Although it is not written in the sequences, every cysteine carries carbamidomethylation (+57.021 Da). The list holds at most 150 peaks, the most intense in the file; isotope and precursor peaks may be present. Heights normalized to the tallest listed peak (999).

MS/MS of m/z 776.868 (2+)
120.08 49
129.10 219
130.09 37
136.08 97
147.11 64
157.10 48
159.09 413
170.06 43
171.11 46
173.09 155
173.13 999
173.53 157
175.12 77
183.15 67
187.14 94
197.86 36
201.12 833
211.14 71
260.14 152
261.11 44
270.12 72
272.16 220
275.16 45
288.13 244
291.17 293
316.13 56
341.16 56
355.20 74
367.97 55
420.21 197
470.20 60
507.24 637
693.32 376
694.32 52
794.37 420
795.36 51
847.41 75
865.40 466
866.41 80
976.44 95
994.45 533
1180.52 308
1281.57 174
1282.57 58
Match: SLATWEATWSEGSK
P(correct): 99%
Mods: none; Chemical formula: C69H101N17O24; Monoisotopic mass: 1551.7205 Da; Intensity explained: 87%; Cleavages seen: 11 of 13; From protein: LIM domain only protein 7 (LMO7, Q8WWI1); Protein positions: 1295-1308; Organism: Homo sapiens; Neutral mass: 1551.721 Da
Annotation:
ion	m/z
a2	173.13
b2	201.12
y5	507.24
y9	994.45
y8	865.40
y7	794.37
imm(W)	159.09
y6	693.32
y10	1180.52
y3	291.17
TW internal	288.13
b3	272.16
y1-H2O	129.10
y4	420.21
y11	1281.57
AT internal	173.09
TW-CO internal	260.14
y9-H2O	976.44
y8 isotope	866.41
y8-H2O	847.41
b4-H2O	355.20
TW-H2O internal	270.12
y1	147.11
y11 isotope	1282.57
WE internal	316.13
y6 isotope	694.32
y1-NH3	130.09

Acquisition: Organism: Homo sapiens. Experimental condition: strain: HCA2-hTert; material: primary fibroblasts; genotype: wild type; treatment: heavy SILAC labeling (13C6 Arg, 13C6 Lys); time: 0 days of labeling; medium: SILAC MEM with 15% dialyzed FBS; setting: confluent quiescent culture. Fragmentation was done with HCD.